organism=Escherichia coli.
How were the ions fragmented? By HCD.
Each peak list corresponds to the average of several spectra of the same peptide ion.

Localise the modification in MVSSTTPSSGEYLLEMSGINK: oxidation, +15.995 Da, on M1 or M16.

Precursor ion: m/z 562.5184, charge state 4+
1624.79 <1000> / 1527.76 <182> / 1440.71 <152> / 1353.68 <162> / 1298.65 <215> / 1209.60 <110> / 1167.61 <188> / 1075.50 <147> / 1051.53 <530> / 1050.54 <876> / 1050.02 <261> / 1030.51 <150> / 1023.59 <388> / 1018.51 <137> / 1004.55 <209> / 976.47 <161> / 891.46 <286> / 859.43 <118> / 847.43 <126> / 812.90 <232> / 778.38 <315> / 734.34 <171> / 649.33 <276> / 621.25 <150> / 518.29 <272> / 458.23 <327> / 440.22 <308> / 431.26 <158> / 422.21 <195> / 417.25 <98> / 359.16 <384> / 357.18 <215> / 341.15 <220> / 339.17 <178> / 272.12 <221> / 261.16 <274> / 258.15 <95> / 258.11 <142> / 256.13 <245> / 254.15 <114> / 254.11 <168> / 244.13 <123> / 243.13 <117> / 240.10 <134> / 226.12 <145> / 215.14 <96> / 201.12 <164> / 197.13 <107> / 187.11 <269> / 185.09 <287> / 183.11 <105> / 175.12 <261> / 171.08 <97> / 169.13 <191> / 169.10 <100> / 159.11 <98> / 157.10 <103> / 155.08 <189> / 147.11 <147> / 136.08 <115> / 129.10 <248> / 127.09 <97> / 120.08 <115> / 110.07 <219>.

So it is M1: M(ox)VSSTTPSSGEYLLEMSGINK. The ions y7 at 778.38, y8 at 891.46 and y15 at 1624.79 fit M1 and not M16.

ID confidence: 99%
What each peak is: {"y1-H2O": 129.10, "imm(Y)": 136.08, "y1": 147.11, "b2-CH4SO": 183.11, "y2-NH3": 244.13, "int PSS-H2O": 254.11, "int SGI": 258.15, "y2": 261.16, "int PSS": 272.12, "b4-CH4SO": 357.18, "y4": 431.26, "b5-CH4SO": 458.23, "y5": 518.29, "int PSSGEY": 621.25, "y6": 649.33, "y7": 778.38, "y15 2+": 812.90, "y8": 891.46, "y9": 1004.55, "y10": 1167.61, "y12": 1353.68, "y13": 1440.71, "y14": 1527.76, "y15": 1624.79}